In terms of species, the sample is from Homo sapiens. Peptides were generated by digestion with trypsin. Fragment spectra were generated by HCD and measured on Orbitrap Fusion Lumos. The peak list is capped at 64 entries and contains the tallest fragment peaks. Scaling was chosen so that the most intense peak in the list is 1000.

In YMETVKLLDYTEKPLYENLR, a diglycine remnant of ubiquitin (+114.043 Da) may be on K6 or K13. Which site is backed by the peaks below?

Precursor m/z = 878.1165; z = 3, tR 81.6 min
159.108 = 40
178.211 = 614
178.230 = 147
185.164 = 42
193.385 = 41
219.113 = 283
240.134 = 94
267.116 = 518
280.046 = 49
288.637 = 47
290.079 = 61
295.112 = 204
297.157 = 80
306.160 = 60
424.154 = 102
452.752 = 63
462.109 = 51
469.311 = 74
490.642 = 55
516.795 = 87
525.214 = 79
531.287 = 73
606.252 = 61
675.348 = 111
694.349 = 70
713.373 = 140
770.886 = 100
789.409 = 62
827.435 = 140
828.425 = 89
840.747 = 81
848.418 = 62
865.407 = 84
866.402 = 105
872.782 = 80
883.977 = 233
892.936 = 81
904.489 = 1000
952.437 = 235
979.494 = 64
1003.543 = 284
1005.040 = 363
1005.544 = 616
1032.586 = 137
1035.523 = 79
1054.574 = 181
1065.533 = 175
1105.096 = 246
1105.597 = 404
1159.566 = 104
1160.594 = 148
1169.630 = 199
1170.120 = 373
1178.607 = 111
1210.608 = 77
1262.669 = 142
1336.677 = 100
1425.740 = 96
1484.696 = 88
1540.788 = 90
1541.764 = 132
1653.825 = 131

Localization to K6 is in line with y13++ at 827.435, y14++ at 883.977 and y10 at 1262.669; localization to K13 is not. The position is K6, as in YMETVK[GG]LLDYTEKPLYENLR.

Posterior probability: 99%
Explained peaks: 267.12 -> a2, 295.11 -> b2, 424.15 -> b3, 452.75 -> y7++, 469.31 -> internal-K[GG]LL, 516.80 -> y8++, 531.29 -> y4, 606.25 -> b5-H2O, 694.35 -> y5, 713.37 -> y11++, 770.89 -> y12++, 827.44 -> y13++, 866.40 -> b6, 883.98 -> y14++, 904.49 -> y7, 979.49 -> b7, 1005.04 -> y15++, 1005.54 -> y15++ M+1, 1032.59 -> y8, 1054.57 -> y16++, 1105.10 -> y17++, 1105.60 -> y17++ M+1, 1169.63 -> y18++, 1262.67 -> y10, 1425.74 -> y11